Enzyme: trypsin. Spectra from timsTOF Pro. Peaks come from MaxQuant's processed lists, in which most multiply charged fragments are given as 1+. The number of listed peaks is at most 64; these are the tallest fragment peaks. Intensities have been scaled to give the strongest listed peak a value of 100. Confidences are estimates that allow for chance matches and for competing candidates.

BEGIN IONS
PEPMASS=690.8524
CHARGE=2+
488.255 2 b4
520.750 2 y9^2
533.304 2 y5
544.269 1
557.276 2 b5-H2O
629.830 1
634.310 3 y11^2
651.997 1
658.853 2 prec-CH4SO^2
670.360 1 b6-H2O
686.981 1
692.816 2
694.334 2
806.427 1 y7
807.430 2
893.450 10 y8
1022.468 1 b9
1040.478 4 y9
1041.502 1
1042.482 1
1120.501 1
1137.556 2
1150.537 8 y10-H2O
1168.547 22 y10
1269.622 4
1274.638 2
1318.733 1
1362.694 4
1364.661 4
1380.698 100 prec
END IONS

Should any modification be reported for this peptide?
Reportable modification: yes; oxidation on M4 and carbamidomethylation on C7.

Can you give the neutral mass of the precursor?
1379.690 Da, which is the difference m/z − 1.00728 multiplied by 2.

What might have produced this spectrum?
LVQM(ox)SIC(cam)SSLAR
Confidence: 99%

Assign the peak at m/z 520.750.
It is y9^2 at m/z 520.750: the last 9 residues (MSICSSLAR), charge 2+.